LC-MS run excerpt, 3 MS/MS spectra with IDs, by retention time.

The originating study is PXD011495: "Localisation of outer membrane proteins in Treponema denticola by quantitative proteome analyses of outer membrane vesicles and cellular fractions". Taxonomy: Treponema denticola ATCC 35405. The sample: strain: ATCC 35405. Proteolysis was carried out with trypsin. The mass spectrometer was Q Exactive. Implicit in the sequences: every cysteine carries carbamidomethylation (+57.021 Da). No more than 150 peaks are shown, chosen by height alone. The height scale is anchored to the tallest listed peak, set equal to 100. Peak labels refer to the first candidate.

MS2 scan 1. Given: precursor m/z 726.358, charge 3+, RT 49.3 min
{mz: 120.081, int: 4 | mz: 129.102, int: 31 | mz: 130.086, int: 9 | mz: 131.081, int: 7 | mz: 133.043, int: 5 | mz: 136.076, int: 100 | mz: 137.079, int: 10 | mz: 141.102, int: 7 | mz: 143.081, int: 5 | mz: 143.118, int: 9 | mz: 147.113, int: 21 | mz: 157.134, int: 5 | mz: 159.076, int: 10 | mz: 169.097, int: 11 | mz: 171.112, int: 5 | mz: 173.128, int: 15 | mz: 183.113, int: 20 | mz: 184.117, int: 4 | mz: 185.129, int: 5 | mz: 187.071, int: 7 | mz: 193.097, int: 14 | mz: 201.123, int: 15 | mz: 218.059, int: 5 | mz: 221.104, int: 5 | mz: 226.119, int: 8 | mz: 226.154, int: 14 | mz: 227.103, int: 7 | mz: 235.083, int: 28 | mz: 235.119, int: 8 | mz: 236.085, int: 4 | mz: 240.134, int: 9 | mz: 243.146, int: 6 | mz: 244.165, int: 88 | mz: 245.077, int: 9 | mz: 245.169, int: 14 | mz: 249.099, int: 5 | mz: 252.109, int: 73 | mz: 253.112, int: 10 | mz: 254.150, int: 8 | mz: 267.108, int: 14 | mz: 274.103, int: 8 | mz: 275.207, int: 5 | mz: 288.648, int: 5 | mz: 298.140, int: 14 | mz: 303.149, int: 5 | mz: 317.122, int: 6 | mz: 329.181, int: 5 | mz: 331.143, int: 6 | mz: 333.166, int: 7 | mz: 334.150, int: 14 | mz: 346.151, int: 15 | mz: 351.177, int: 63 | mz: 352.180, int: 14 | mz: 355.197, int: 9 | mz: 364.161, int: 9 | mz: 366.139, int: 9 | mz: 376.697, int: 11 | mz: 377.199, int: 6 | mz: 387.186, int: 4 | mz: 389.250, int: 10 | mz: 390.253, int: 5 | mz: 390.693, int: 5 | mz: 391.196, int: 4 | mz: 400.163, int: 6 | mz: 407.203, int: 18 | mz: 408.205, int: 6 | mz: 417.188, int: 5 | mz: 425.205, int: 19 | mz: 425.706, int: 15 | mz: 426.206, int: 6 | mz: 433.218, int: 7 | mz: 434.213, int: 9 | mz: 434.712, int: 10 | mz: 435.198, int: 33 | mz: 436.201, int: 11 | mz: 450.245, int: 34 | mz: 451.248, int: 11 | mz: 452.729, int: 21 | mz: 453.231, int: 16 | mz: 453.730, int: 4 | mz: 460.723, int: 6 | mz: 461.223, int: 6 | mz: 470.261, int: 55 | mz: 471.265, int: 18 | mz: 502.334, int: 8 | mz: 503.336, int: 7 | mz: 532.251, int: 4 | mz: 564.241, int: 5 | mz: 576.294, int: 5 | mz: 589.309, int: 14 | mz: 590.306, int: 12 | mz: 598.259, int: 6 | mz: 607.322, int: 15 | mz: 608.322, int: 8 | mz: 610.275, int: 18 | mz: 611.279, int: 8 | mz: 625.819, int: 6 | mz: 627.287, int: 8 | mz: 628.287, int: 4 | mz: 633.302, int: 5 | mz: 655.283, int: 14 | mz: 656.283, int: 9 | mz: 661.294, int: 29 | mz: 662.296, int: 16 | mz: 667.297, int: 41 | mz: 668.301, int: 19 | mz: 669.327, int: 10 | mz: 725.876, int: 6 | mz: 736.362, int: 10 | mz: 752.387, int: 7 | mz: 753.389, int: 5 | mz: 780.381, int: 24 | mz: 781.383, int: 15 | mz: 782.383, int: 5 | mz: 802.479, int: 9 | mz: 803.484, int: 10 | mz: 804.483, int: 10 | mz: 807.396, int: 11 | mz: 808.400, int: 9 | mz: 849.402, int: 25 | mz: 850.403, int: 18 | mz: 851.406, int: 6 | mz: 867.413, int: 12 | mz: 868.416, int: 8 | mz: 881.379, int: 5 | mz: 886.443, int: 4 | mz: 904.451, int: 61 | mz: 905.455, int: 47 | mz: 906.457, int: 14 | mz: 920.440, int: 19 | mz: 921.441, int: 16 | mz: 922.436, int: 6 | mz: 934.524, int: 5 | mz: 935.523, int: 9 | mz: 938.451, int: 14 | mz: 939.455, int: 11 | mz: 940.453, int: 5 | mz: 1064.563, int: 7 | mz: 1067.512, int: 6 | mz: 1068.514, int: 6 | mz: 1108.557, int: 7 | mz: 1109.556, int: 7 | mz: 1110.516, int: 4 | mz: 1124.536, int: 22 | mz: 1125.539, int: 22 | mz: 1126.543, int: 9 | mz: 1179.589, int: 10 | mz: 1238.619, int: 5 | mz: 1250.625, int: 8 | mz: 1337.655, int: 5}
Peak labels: y1-H2O (129.102), y1-NH3 (130.086), int(SA-CO) (131.081), Imm-C(cam) (133.043), Imm-Y (136.076), Imm-Y iso1 (137.079), int(PA-CO) (141.102), int(GI-CO) (143.118), y1 (147.113), int(AI-CO) (157.134), int(SA) (159.076), int(PA) (169.097), int(GI) (171.112), int(IS-CO) (173.128), int(IS-H2O) (183.113), int(IS-H2O) iso1 (184.117), int(AI) (185.129), int(IS) (201.123), int(CG) (218.059), y2-H2O (226.154), int(PE) (227.103), b2-NH3 (235.083), int(HP) (235.119), b2-NH3 iso1 (236.085), y2 (244.165), y2 iso1 (245.169), int(EH-H2O) (249.099), b2 (252.109), b2 iso1 (253.112), int(EH) (267.108), int(PAE) (298.140), int(GISA) (329.181), int(CGI) (331.143), b3-H2O (333.166), b6^2 (334.150), int(EHP-H2O) (346.151), b3 (351.177), b3 iso1 (352.180), y3-H2O (355.197), int(EHP) (364.161), b7^2 (390.693), b7^2 iso1 (391.196), b8-H2O^2 (425.205), b8-H2O^2 iso1 (425.706), b8-H2O^2 iso2 (426.206), b4-NH3 (433.218), b8^2 (434.213), b8^2 iso1 (434.712), int(PAEH) (435.198), int(PAEH) iso1 (436.201), b4 (450.245), b4 iso1 (451.248), y8^2 (452.729), y8^2 iso1 (453.231), y8^2 iso2 (453.730), b9-H2O^2 (460.723), b9-H2O^2 iso1 (461.223), y4 (470.261), y4 iso1 (471.265), int(PAEHP) (532.251), y5-H2O (589.309), y5 (607.322), y5 iso1 (608.322), b5 (610.275), b5 iso1 (611.279), int(PAEHPE) (661.294), int(PAEHPE) iso1 (662.296), b6 (667.297), b6 iso1 (668.301), y6 (736.362), a7 (752.387), a7 iso1 (753.389), b7 (780.381), b7 iso1 (781.383), b7 iso2 (782.383), y7 (807.396), y7 iso1 (808.400), b8-H2O (849.402), b8-H2O iso1 (850.403), b8-H2O iso2 (851.406), b8 (867.413), b8 iso1 (868.416), y8-H2O (886.443), y8 (904.451), y8 iso1 (905.455), y8 iso2 (906.457), b9-H2O (920.440), b9-H2O iso1 (921.441), b9 (938.451), b9 iso1 (939.455), b9 iso2 (940.453), y9 (1067.512), y9 iso1 (1068.514), b11 (1108.557), b11 iso1 (1109.556), y10 (1124.536), y10 iso1 (1125.539), y10 iso2 (1126.543)
First choice: NHVVCGISAIGYPAEHPEPK as its M+2 isotope [very likely, 90%]
Modified residues: only the fixed ones
Cleavages seen: 17 of 19
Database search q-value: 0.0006
Species: Treponema denticola
Stretches of unproven order: N1-H2, P17-E18

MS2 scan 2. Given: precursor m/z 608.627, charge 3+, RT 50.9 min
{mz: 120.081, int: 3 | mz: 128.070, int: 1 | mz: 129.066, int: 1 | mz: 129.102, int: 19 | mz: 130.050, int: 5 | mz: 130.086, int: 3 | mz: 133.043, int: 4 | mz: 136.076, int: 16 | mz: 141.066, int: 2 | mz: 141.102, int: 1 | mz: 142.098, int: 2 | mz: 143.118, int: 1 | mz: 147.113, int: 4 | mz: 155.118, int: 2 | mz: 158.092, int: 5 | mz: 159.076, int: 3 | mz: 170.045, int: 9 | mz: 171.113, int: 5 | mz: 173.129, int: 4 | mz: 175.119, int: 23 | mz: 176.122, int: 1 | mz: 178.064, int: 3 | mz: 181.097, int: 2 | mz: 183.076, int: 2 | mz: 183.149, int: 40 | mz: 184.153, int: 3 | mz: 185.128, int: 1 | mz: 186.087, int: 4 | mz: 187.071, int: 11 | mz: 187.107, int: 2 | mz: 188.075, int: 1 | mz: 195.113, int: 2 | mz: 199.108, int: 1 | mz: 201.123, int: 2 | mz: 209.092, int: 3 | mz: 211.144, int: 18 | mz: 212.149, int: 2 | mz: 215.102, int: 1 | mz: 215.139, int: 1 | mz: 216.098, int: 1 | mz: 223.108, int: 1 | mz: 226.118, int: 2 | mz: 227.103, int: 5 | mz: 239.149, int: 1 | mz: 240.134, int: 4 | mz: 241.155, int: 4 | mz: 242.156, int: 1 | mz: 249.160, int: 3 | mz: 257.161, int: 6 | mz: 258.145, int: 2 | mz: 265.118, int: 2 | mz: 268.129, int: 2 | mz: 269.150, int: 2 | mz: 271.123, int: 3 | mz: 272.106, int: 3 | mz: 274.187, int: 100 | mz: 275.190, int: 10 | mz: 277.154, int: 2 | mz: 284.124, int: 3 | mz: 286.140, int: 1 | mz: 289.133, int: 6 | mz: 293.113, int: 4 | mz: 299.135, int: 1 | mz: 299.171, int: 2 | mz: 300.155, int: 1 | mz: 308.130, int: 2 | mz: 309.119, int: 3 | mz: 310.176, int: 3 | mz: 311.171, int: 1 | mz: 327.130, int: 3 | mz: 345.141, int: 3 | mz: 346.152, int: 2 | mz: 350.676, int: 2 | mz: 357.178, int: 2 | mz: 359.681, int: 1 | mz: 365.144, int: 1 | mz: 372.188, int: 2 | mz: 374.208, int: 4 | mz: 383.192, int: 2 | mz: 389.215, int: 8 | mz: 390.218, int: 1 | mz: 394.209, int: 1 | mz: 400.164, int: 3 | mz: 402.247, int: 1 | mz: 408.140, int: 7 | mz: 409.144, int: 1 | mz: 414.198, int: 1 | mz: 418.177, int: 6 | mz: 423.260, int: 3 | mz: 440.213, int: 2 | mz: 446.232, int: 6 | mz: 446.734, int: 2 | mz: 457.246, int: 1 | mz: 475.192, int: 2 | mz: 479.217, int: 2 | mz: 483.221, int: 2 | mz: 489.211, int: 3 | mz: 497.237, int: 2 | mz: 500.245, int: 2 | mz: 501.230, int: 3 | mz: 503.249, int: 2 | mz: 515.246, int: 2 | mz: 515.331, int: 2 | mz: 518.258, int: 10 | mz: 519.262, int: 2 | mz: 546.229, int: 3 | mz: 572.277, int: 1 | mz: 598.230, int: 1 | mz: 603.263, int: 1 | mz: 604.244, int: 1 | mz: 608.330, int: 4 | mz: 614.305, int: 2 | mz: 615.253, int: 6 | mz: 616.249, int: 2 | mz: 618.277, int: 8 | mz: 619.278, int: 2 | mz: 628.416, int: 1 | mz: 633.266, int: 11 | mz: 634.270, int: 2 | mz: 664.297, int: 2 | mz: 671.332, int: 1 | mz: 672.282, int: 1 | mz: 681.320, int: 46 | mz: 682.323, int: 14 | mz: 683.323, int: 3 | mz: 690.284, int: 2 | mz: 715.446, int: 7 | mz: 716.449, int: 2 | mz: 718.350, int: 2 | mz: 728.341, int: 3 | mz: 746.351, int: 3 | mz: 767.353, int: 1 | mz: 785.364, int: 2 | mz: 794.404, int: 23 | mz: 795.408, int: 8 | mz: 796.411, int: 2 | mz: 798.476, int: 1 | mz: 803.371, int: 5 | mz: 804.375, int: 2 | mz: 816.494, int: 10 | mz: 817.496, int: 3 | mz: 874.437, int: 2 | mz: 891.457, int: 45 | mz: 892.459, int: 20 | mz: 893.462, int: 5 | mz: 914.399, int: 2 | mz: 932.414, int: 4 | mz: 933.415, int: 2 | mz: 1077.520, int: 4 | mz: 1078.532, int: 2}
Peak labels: int(AG) (129.066), a1 (133.043), Imm-Y (136.076), int(LG-CO) (143.118), y1-NH3 (158.092), int(GE-CO) (159.076), int(LG) (171.113), int(SL-CO) (173.129), y1 (175.119), y1 iso1 (176.122), int(PL-CO) (183.149), int(PL-CO) iso1 (184.153), int(GE) (187.071), int(DV-CO) (187.107), int(GE) iso1 (188.075), y3^2 (195.113), int(EP-CO) (199.108), int(SL) (201.123), int(EP-H2O) (209.092), int(PL) (211.144), int(PL) iso1 (212.149), int(DV) (215.102), int(AGS) (216.098), int(EP) (227.103), int(KE-H2O) (240.134), int(LY-CO) (249.160), y2-NH3 (257.161), int(KE) (258.145), int(YE-CO) (265.118), b2-H2O (271.123), b2-NH3 (272.106), y2 (274.187), y2 iso1 (275.190), int(LY) (277.154), int(GEP) (284.124), b2 (289.133), int(YE) (293.113), int(LGE) (300.155), b6-H2O^2 (308.130), int(EAGS) (345.141), y3-NH3 (372.188), int(PLY) (374.208), y3 (389.215), y3 iso1 (390.218), b3-H2O (400.164), int(YED) (408.140), int(YED) iso1 (409.144), b3 (418.177), y7^2 (446.232), y7^2 iso1 (446.734), b4 (489.211), y4-H2O (500.245), y4-NH3 (501.230), int(EPLY) (503.249), y4 (518.258), y4 iso1 (519.262), b5 (546.229), b6-H2O (615.253), int(PLYED) (618.277), int(PLYED) iso1 (619.278), b6 (633.266), b6 iso1 (634.270), y5-NH3 (664.297), y5 (681.320), y5 iso1 (682.323), y5 iso2 (683.323), a7 (718.350), b7-H2O (728.341), b7 (746.351), b8-H2O (785.364), y6 (794.404), y6 iso1 (795.408), y6 iso2 (796.411), b8 (803.371), b8 iso1 (804.375), y7-NH3 (874.437), y7 (891.457), y7 iso1 (892.459), y7 iso2 (893.462), b9-H2O (914.399), b9 (932.414), b9 iso1 (933.415), y9 (1077.520), y9 iso1 (1078.532)
First choice: CKEAGSLGEPLYEDVR as its M+1 isotope [near certain, 98%]
Modified residues: only the fixed ones
Cleavages seen: 14 of 15
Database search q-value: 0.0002
Species: Treponema denticola
Stretches of unproven order: C1-K2

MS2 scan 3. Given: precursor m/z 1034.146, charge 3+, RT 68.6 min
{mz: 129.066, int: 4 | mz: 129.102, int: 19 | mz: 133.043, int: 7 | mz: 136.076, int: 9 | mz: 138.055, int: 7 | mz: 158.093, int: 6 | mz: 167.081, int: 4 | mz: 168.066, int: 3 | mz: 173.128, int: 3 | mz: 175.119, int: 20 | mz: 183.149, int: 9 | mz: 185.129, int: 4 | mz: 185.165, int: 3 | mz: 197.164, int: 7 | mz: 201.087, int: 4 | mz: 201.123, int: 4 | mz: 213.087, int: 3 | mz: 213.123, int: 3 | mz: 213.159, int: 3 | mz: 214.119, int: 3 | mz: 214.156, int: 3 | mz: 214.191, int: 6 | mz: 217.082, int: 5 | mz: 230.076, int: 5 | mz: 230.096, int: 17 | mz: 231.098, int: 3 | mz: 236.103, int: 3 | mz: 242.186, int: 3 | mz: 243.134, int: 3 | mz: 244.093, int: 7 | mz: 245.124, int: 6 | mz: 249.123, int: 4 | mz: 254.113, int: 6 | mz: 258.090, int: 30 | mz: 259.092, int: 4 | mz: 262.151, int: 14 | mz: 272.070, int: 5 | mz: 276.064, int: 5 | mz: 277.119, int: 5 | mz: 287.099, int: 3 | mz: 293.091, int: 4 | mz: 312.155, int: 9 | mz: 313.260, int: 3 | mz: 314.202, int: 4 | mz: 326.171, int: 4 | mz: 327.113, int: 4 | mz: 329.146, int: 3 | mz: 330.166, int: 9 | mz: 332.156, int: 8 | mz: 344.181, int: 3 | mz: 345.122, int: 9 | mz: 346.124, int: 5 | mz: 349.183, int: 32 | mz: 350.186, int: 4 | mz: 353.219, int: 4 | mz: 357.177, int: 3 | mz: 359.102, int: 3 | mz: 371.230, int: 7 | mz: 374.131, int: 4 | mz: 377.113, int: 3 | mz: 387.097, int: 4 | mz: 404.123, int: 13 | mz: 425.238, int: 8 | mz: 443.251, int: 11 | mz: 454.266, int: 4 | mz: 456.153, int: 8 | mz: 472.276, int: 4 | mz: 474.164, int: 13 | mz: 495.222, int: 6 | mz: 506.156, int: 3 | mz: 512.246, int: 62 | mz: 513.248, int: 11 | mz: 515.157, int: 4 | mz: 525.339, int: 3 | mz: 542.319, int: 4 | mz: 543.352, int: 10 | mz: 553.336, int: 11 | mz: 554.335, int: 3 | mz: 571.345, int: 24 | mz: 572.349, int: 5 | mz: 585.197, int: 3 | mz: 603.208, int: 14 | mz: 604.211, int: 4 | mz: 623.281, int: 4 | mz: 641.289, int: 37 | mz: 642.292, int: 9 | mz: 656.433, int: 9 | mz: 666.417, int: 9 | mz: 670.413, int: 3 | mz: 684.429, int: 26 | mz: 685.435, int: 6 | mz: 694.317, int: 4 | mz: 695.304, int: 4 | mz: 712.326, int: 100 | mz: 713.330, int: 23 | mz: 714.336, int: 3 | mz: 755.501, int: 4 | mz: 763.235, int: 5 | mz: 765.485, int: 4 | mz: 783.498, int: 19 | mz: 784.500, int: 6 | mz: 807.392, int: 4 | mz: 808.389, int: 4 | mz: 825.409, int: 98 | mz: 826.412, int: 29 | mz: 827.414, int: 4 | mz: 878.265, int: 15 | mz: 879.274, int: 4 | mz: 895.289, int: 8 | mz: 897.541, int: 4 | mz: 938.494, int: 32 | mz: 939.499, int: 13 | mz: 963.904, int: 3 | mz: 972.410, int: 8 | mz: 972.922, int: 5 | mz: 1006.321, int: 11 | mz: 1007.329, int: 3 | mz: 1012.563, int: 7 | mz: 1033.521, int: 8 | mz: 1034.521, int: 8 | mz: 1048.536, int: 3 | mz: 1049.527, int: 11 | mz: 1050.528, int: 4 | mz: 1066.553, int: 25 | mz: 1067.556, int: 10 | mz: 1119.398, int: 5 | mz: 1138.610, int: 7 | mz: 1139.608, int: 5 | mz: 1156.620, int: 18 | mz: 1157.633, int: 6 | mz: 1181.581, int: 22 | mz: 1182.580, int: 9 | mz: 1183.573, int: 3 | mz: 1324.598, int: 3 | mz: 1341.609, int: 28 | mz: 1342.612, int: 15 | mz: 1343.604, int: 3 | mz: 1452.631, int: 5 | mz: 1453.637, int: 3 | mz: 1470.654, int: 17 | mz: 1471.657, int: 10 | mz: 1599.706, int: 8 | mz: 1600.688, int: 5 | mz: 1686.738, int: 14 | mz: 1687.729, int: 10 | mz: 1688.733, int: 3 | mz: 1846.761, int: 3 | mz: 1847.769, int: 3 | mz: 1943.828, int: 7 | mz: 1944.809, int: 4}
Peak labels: Imm-C(cam) (133.043), Imm-Y (136.076), y1-NH3 (158.093), int(TV-CO) (173.128), y1 (175.119), int(IA) (185.129), int(VI-CO) (185.165), int(AE) (201.087), int(TV) (201.123), int(ET-H2O) (213.087), int(VI) (213.159), int(VN) (214.119), a2 (214.191), int(SE) (217.082), int(ND) (230.076), int(PC-CO) (230.096), int(ET) (231.098), b2 (242.186), int(IE) (243.134), int(DQ) (244.093), y2-NH3 (245.124), int(PC) (258.090), int(EE) (259.092), y2 (262.151), int(CD) (276.064), int(NDG) (287.099), int(ETV-H2O) (312.155), int(IET-H2O) (326.171), int(SPC-H2O) (327.113), int(VND) (329.146), int(ETV) (330.166), y3-NH3 (332.156), int(IET) (344.181), int(SPC) (345.122), int(SEE) (346.124), y3 (349.183), y3 iso1 (350.186), b3-H2O (353.219), int(DQI) (357.177), int(CSE-H2O) (359.102), b3 (371.230), int(NDGS) (374.131), int(CSE) (377.113), int(CDQ) (404.123), int(IETV) (443.251), b4-H2O (454.266), b4 (472.276), int(PCSE) (474.164), y4-NH3 (495.222), int(CSEE) (506.156), y4 (512.246), y4 iso1 (513.248), a5 (543.352), b5-H2O (553.336), b5-H2O iso1 (554.335), b5 (571.345), b5 iso1 (572.349), int(PCSEE) (603.208), int(PCSEE) iso1 (604.211), y5-H2O (623.281), y5 (641.289), y5 iso1 (642.292), a6 (656.433), b6-H2O (666.417), b6 (684.429), b6 iso1 (685.435), y6-H2O (694.317), y6-NH3 (695.304), y6 (712.326), y6 iso1 (713.330), y6 iso2 (714.336), a7 (755.501), int(PCSEEC) (763.235), b7-H2O (765.485), b7 (783.498), b7 iso1 (784.500), y7-H2O (807.392), y7-H2O iso1 (808.389), y7 (825.409), y7 iso1 (826.412), y7 iso2 (827.414), b8 (897.541), y8 (938.494), y8 iso1 (939.499), y16-NH3^2 (963.904), y16^2 (972.410), b9 (1012.563), y9-H2O (1048.536), y9-NH3 (1049.527), y9-NH3 iso1 (1050.528), y9 (1066.553), y9 iso1 (1067.556), b11-H2O (1138.610), b11-H2O iso1 (1139.608), b11 (1156.620), b11 iso1 (1157.633), y10 (1181.581), y10 iso1 (1182.580), y10 iso2 (1183.573), y11 (1341.609), y11 iso1 (1342.612), y11 iso2 (1343.604), y12-H2O (1452.631), y12-H2O iso1 (1453.637), y12 (1470.654), y12 iso1 (1471.657), y13 (1599.706), y14 (1686.738), y14 iso1 (1687.729), y14 iso2 (1688.733), y15 (1846.761), y15 iso1 (1847.769)
First choice: KIETVIVNDGSPCSEECDQIIAEYSSR as its M+1 isotope [near certain, 99%]
Modified residues: only the fixed ones
Cleavages seen: 24 of 26
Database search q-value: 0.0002
Species: Treponema denticola
Stretches of unproven order: K1-I2, G10-S11